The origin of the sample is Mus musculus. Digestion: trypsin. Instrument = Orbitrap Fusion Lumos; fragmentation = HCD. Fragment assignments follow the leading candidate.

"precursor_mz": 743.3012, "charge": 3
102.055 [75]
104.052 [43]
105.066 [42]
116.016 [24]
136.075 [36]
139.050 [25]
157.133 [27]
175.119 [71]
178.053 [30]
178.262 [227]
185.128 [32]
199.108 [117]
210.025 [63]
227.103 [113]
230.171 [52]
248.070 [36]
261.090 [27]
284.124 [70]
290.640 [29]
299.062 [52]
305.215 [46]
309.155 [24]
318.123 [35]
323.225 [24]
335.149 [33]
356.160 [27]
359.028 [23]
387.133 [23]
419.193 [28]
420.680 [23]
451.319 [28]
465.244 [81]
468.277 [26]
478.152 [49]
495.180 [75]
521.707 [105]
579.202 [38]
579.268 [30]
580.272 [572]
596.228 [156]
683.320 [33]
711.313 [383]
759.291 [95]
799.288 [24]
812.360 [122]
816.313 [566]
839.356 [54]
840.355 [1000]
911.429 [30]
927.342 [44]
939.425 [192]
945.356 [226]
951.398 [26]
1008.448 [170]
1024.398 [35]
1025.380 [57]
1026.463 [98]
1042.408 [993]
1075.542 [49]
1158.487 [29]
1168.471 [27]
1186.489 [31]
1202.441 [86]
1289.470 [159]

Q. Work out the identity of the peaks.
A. b4 840.355, y8 1042.408, b2 580.272, y6 816.313, b3 711.313, y7 945.356, b5 939.425, b6-H2O 1008.448, y10 1289.470, y4 596.228, a4 812.360, int. PE-CO 199.108, int. PE 227.103, y8 2+ 521.707, b6 1026.463, y5 759.291, y9 1202.441, b1 465.244, y3 495.180, imm(E) 102.055, y1 175.119, int. PEG 284.124, y8-NH3 1025.380, y3-NH3 478.152, whole tag 305.215, y7-H2O 927.342, imm(M) 104.052, y4-NH3 579.202, int. SC(cam) 248.070, imm(Y) 136.075, y8-H2O 1024.398, y2-NH3 318.123, y2 335.149, a3 683.320, b7 1186.489, a5 911.429, a7 1158.487, int. ME 261.090, b7-H2O 1168.471, y6-NH3 799.288, int. C(cam)PE 387.133

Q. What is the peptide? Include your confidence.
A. (tmtpro)-C(cam)DMEVSC(cam)PEGYTC(cam)C(cam)R, probability 99%

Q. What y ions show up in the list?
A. y1, y2, y3, y4, y5, y6, y7, y8, y9 and y10.

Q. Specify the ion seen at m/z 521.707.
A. m/z 521.707 is labelled y8 2+, which refers to the last 8 residues (PEGYTCCR), charge 2+.